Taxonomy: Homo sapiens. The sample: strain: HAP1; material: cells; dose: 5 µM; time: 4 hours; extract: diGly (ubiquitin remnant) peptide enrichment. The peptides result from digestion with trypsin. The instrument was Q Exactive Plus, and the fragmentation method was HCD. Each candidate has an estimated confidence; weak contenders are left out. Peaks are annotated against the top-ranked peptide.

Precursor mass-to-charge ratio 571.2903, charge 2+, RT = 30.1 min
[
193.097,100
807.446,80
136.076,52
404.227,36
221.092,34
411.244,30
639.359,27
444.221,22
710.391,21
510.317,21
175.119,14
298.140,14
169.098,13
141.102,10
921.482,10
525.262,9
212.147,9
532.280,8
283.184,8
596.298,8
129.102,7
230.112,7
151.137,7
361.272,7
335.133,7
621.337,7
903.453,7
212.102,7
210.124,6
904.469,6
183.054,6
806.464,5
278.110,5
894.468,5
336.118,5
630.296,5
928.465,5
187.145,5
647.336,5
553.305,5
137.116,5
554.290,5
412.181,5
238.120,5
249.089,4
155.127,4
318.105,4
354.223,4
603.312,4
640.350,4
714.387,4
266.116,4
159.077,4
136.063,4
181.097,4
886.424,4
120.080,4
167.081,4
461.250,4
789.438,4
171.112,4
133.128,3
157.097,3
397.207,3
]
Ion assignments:
VG-28 internal	129.10
Imm-Y	136.08
y1-18	137.12
PA-28 internal	141.10
y1	155.13
VG internal	157.10
PA internal	169.10
a2	193.10
NP internal	212.10
y2	212.15
b2	221.09
y3	283.18
PAE internal	298.14
b3-17	318.11
b3	335.13
y4	354.22
PAEV internal	397.21
y9^2	404.23
y5	411.24
NPAE internal	412.18
y10^2	461.25
y6	510.32
y7-18	621.34
y7	639.36
y8	710.39
y9-18	789.44
y9	807.45
y10-17	904.47
y10	921.48
Best match: GYNPAEVGAAGK[+8.0142] (prob. 0.99)
PTMs: a heavy SILAC label on K12
Theoretical neutral mass: 1140.5655 Da
Precursor error: +0.5 ppm
Share of listed intensity explained: 72%
Cleavages seen: 10 of 11
Source protein: Translation initiation factor eIF2B subunit epsilon (EIF2B5, Q13144)
Location: 482-493
Species: Homo sapiens
Measured neutral mass: 1140.566 Da
Order not shown by the fragments: G1-Y2